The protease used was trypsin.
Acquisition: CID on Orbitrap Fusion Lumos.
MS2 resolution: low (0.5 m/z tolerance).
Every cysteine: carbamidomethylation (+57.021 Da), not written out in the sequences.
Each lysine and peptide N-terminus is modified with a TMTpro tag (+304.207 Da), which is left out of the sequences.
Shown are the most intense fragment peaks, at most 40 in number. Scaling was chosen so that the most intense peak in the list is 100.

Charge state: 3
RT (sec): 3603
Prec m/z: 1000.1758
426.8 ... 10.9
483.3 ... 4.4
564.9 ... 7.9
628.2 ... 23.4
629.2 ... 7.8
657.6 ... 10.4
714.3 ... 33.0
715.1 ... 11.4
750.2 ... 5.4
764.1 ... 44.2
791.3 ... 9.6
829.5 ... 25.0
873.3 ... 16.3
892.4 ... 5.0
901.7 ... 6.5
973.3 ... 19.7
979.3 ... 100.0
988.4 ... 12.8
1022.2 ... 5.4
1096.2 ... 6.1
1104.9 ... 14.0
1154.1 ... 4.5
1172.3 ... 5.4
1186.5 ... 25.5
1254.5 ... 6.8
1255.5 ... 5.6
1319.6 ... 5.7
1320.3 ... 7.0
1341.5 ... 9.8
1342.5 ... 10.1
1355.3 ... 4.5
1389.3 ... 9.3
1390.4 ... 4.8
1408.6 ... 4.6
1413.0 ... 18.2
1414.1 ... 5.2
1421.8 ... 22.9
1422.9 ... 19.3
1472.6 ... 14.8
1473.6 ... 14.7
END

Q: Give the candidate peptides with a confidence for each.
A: {"KDLYANNVMSGGTTM(+15.99)YPGIADR": "99%"}

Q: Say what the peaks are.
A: 426.8 = b2(2+); 483.3 = b3(2+); 564.9 = b4(2+); 628.2 = y6; 629.2 = y6 iso1; 657.6 = b6(2+); 714.3 = b7(2+); 764.1 = b8(2+); 791.3 = y7; 829.5 = b9(2+); 873.3 = b10(2+); 901.7 = b11(2+); 1104.9 = b15(2+); 1186.5 = b16(2+); 1254.5 = y12; 1255.5 = y12 iso1; 1319.6 = b19(2+); 1341.5 = y13; 1342.5 = y13 iso1; 1355.3 = b20(2+); 1413.0 = b21(2+); 1472.6 = y14; 1473.6 = y14 iso1

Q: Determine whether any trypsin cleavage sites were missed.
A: The sequence shows 1: after K1.

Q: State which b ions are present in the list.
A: b2, b3, b4, b6, b7, b8, b9, b10, b11, b15, b16, b19, b20 and b21.

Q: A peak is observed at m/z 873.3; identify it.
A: The peak at m/z 873.3 is b10(2+): the first 10 residues (KDLYANNVMS), charge 2+.

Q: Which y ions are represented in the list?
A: y6, y7, y12, y13 and y14.